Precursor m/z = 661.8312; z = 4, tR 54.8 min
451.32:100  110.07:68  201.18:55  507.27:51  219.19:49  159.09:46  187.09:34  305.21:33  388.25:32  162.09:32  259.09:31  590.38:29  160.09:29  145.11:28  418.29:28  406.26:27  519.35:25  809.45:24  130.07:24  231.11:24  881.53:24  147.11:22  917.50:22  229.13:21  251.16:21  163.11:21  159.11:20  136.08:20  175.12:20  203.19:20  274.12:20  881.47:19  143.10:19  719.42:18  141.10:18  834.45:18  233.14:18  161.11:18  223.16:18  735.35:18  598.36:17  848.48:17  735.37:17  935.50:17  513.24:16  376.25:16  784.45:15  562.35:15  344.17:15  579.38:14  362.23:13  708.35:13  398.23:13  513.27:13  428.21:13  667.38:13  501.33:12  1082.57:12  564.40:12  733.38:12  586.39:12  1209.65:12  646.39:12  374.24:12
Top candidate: [+304.2054]-TLAEESFFSWFGETEQK[+304.2054] (99%)
Modifications: an iTRAQ 8-plex tag on the N-terminus and an iTRAQ 8-plex tag on K17
Formula: C108[13C]14H178N26[15N]2O37
Calculated monoisotopic mass: 2643.3318 Da
Error: -13.6 ppm
Cleavages seen: 11 of 16
From protein: NAP1-related protein (Ahy_B04g073274, A0A444ZQ09)
Protein's organism: Arachis hypogaea
Ions assigned: 159.09 is Imm-W, 305.21 is tag ion, 406.26 is b1, 451.32 is y1, 501.33 is b2-H2O, 519.35 is b2, 562.35 is y2-NH3, 579.38 is y2, 590.38 is b3, 708.35 is y9^2, 719.42 is b4, 809.45 is y4, 848.48 is b5, 917.50 is b6-H2O, 935.50 is b6, 1082.57 is b7

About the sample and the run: Material from Arachis hypogaea was analysed. Recorded for this sample: run type: fraction series; material: shell; extract: high-pH reversed-phase peptide fraction; itraq channels: mixed treatment conditions. Digestion enzyme: trypsin. Note that the instrument was TripleTOF 5600.